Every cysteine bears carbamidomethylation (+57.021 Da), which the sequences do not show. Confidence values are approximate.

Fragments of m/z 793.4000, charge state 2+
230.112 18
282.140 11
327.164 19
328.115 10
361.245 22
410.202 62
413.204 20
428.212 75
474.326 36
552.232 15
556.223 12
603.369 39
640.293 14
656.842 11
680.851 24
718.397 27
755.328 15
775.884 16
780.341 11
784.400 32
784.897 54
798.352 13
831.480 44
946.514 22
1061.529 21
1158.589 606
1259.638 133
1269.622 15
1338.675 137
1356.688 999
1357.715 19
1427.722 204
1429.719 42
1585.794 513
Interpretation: TGAPTPDDLDELLTK
Reliability: high, 99%
Calculated mass: 1584.7883 Da
Precursor mass error: -1.8 ppm
Explained intensity: 94%
Backbone bonds with an ion: 11 of 14
Order not shown by the fragments: T1-G2, L13-K15
Fragment ions:
230.112  b3
327.164  b4
328.115  PDD internal
361.245  y3
410.202  b5-H2O
428.212  b5
474.326  y4
556.223  PDDLD internal
603.369  y5
640.293  b7
718.397  y6
755.328  b8
784.400  precursor-H2O^2+
784.897  precursor-NH3^2+
831.480  y7
946.514  y8
1061.529  y9
1158.589  y10
1259.638  y11
1338.675  y12-H2O
1356.688  y12
1427.722  y13
1585.794  precursor

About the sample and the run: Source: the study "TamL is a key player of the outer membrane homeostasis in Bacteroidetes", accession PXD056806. In terms of species, the sample is from Flavobacterium johnsoniae. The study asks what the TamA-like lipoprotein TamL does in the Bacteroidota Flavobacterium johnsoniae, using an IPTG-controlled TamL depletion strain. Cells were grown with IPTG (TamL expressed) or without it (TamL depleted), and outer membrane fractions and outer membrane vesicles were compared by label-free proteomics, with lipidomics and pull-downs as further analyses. Peptides were generated by digestion with trypsin. For these measurements the instrument was timsTOF Pro.